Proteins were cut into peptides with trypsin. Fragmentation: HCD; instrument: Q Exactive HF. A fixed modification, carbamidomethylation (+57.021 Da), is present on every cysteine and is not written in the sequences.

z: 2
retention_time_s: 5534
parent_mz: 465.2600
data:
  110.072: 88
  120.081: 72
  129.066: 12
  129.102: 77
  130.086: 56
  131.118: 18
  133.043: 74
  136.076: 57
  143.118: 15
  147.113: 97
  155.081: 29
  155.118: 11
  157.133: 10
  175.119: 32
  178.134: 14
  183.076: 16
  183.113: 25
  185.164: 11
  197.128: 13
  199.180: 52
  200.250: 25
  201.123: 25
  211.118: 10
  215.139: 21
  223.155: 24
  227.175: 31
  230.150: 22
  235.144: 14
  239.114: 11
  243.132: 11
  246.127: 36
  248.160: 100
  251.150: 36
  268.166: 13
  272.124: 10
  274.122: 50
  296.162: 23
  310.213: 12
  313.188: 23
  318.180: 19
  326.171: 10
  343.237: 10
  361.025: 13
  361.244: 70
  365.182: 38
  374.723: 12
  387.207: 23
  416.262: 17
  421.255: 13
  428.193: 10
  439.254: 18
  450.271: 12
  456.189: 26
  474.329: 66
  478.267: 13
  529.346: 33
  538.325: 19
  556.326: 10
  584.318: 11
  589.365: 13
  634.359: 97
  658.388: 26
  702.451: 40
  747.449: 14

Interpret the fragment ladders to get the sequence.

The precursor is at m/z 465.2600, its charge is 2+, and its neutral mass is 928.505 Da.

We read the y series from the C-terminus, starting from water plus a proton (19.018):
y1 147.113: +128.095 = K
y2 248.160: +101.047 = T
y3 361.244: +113.084 = L/I
y4 474.329: +113.085 = L/I
y5 634.359: +160.030 = C(+57.02)
y6 747.449: +113.090 = L/I
Taking the last y ion from MH+ leaves 182.06 = a stretch that the mass alone does not identify

b series from the N-terminal end, starting value H+ (1.007):
b ion 183.076: +182.069 = a stretch that the mass alone does not identify
b ion 296.162: +113.086 = L/I
b ion 456.189: +160.027 = C(+57.02)

These singly charged ions give only part of the sequence: (182.069 Da)LCLLTK. Leu and Ile weigh the same, so both are written L.

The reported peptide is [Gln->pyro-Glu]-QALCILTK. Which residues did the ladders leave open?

182.069 = [Gln->pyro-Glu]-QA (calculated 182.069)
Its calculated mass is 928.505 Da, and the precursor gives 928.505.

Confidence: 0.99
Matched peaks:
- y1-H2O, 129.10
- y1-NH3, 130.09
- Imm-C(cam), 133.04
- y1, 147.11
- a2, 155.08
- b2, 183.08
- y2-H2O, 230.15
- y2, 248.16
- a3, 268.17
- b3, 296.16
- y3-H2O, 343.24
- y3, 361.24
- int(LCI), 387.21
- a4, 428.19
- b4, 456.19
- y4, 474.33
- y5, 634.36
- y6, 747.45